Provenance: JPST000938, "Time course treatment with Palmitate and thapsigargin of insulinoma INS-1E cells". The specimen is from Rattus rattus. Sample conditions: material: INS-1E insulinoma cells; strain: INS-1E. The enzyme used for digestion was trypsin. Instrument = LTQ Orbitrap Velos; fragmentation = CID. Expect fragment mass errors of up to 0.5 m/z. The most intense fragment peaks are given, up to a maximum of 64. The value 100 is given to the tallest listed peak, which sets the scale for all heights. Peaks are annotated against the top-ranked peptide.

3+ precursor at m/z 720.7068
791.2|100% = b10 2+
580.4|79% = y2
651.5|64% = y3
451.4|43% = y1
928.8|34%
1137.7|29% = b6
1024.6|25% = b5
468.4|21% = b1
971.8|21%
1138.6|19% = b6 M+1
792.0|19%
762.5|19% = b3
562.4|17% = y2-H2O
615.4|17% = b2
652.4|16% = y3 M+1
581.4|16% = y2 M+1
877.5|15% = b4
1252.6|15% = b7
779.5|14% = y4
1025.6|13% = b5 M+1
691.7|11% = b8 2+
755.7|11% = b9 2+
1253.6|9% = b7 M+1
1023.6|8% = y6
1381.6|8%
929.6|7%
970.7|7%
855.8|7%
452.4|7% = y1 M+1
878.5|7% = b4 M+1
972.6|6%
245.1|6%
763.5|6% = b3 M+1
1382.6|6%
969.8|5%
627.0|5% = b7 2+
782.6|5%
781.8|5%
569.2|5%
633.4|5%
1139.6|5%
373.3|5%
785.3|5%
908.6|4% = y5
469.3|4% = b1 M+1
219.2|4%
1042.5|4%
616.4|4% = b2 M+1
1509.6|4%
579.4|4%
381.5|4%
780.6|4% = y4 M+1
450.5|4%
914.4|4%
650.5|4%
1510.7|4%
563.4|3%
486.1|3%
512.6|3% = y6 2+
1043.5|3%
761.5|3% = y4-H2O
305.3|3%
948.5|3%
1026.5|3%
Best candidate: [iTRAQ8plex]-YFFDFLDEQAEK[iTRAQ8plex]
Est. probability: 0.99
Not ruled out: nothing close
Precursor mass error: -2.3 ppm
Intensity explained: 74%
Cleavages seen: 11 of 11
Source protein: Plexin-B2 (Plxnb2, A6K7K6)
Protein positions: 1659-1670
Observed mass: 2159.099 Da